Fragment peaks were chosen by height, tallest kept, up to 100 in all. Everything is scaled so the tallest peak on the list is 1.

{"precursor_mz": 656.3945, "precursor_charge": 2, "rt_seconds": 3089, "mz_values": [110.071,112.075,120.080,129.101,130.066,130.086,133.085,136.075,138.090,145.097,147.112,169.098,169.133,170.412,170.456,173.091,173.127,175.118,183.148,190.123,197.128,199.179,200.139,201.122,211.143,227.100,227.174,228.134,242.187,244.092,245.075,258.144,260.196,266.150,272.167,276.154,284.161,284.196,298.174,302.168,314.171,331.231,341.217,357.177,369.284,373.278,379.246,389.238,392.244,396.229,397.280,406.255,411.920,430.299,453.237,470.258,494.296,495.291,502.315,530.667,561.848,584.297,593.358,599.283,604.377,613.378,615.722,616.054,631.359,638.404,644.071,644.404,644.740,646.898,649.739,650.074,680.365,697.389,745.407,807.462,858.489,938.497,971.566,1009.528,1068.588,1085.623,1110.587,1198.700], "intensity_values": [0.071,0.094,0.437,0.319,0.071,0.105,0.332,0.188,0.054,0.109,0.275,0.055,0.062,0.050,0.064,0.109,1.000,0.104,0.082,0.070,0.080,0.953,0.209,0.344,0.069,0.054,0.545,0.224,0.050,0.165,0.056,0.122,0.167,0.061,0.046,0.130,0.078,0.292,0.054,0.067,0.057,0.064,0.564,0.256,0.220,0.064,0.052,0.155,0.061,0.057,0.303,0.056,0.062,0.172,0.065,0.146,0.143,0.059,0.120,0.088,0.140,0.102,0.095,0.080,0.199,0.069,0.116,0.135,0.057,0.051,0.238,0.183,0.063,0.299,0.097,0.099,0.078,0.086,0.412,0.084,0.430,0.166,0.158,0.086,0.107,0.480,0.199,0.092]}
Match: ILNLLNEIIEK
Confidence: confident
Calculated mass: 1310.7810 Da; Precursor error: -5.0 ppm; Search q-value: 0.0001; Residues the ladder does not order: none
Assignments: 129.101 (y1-18) | 130.086 (y1-17) | 147.112 (y1) | 199.179 (a2) | 227.174 (b2) | 258.144 (y2-18) | 276.154 (y2) | 341.217 (b3) | 357.177 (internal LNE) | 389.238 (y3) | 470.258 (internal LLNE) | 502.315 (y4) | 631.359 (y5) | 745.407 (y6) | 858.489 (y7) | 971.566 (y8) | 1068.588 (y9-17) | 1085.623 (y9) | 1198.700 (y10)

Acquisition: Digestion enzyme: trypsin. Fragmentation was carried out by HCD, with Orbitrap Exploris 480 as the instrument.